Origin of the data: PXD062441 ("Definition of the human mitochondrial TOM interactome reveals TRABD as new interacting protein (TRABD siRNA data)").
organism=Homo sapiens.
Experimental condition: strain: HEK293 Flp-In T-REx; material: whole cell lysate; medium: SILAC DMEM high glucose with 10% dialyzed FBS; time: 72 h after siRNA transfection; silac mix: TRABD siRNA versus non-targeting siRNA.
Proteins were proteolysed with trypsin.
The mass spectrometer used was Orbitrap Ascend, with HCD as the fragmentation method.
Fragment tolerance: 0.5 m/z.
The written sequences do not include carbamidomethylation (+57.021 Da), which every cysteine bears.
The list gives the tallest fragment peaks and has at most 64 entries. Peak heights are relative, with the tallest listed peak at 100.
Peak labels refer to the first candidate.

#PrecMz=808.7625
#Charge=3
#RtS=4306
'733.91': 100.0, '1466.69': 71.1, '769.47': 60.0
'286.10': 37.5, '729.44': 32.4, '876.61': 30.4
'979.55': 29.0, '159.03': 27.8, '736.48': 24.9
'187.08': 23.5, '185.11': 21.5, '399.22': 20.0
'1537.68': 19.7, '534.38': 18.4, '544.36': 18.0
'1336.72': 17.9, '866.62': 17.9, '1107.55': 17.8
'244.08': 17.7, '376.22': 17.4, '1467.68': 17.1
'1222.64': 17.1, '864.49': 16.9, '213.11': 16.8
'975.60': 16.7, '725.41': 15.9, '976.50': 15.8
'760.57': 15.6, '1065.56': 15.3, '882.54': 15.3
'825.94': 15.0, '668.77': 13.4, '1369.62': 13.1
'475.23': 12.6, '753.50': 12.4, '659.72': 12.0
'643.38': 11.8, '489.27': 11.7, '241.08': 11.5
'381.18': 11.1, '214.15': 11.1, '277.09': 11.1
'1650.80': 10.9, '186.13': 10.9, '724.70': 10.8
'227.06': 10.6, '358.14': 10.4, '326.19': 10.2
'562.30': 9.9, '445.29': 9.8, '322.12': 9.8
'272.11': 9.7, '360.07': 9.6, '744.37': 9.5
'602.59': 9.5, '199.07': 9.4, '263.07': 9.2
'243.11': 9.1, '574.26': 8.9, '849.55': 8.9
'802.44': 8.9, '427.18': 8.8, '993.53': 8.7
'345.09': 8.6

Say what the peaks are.
185.11 [y1 +R(+10.01)]; 322.12 [y2 +H]; 534.38 [y4 +LV]; 736.48 [y6 +SD]; 864.49 [y7 +Q]; 993.53 [y8 +E]; 1107.55 [y9 +N]; 1222.64 [y10 +D]; 1369.62 [y11 +F]; 1466.69 [y12 +P]; 733.91 [y12++]; 1537.68 [y13 +A]; 769.47 [y13++]; 1650.80 [y14 +L]; 825.94 [y14++]; 882.54 [y15++ +I]; 187.08 [b2 +SV]; 286.10 [b3 +V]; 399.22 [b4 +L]; 562.30 [b5 +Y]; 659.72 [b12++]; 381.18 [b4-H2O]; 544.36 [b5-H2O]; 643.38 [b6-H2O]; 159.03 [a2]; 1467.68 [y12 13C]

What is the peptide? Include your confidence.
SVVLYVILAPFDNEQSDLVHR(+10.01) - 0.99